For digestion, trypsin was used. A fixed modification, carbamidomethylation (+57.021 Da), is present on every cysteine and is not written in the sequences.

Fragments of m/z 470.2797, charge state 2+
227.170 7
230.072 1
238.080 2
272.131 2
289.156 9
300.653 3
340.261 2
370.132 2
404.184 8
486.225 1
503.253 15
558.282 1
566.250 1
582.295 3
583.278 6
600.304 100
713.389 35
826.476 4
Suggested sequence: LLLPVDNR 99%
Modifications: none | Chemical formula: C42H74N12O12 | Monoisotopic mass: 938.5549 Da | Explained intensity: 96% | Bonds covered: 6 of 7 | Measured neutral mass: 938.545 Da
Identified fragments:
- b2, 227.17
- y2-NH3, 272.13
- y2, 289.16
- y5^2+, 300.65
- b3, 340.26
- y3, 404.18
- y4-NH3, 486.23
- y4, 503.25
- y5-H2O, 582.30
- y5-NH3, 583.28
- y5, 600.30
- y6, 713.39
- y7, 826.48